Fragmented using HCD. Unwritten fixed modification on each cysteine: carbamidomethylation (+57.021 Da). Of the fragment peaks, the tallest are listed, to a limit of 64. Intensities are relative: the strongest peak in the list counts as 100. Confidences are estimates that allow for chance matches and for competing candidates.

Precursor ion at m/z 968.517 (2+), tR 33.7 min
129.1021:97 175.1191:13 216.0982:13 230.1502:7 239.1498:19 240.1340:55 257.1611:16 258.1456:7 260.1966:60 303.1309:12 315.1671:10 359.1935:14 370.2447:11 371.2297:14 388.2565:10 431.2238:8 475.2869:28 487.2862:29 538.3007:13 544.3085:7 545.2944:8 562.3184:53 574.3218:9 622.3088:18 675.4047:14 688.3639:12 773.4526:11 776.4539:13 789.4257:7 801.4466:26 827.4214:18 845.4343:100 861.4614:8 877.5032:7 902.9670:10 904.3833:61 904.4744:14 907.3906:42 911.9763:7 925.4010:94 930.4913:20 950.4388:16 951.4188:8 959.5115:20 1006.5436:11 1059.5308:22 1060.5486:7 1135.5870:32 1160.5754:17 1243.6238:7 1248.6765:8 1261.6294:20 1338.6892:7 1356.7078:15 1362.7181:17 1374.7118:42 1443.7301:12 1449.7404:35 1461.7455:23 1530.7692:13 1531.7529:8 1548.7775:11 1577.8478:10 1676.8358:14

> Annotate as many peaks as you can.
- 260.20: y2 +KI
- 388.26: y3 +Q
- 475.29: y4 +S
- 562.32: y5 +S
- 675.40: y6 +I
- 776.45: y7 +T
- 877.50: y8 +T
- 1006.54: y9 +E
- 1135.59: y10 +E
- 1248.68: y11 +I
- 1362.72: y12 +N
- 1449.74: y13 +S
- 1577.85: y14 +K
- 789.43: y14^2
- 904.47: y16^2 +TE
- 230.15: b2 +KT
- 359.19: b3 +E
- 487.29: b4 +K
- 574.32: b5 +S
- 688.36: b6 +N
- 801.45: b7 +I
- 930.49: b8 +E
- 1059.53: b9 +E
- 1160.58: b10 +T
- 1261.63: b11 +T
- 1374.71: b12 +I
- 1461.75: b13 +S
- 1548.78: b14 +S
- 1676.84: b15 +Q
- 902.97: b16^2 +K
- 370.24: y3-H2O
- 371.23: y3-NH3
- 544.31: y5-H2O
- 545.29: y5-NH3
- 845.43: y15-NH3^2
- 1243.62: b11-H2O
- 622.31: b11-H2O^2
- 1356.71: b12-H2O
- 1443.73: b13-H2O
- 1530.77: b14-H2O
- 1531.75: b14-NH3
- 773.45: a7
- 959.51: precursor-H2O^2
- 216.10: int(SQ)
- 240.13: int(EK-H2O)
- 257.16: int(QK)
- 258.15: int(EK)
- 303.13: int(SSQ)
- 315.17: int(SNI)
- 431.22: int(SSQK)

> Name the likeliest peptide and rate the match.
KTEKSNIEETTISSQKI (confidence 0.99)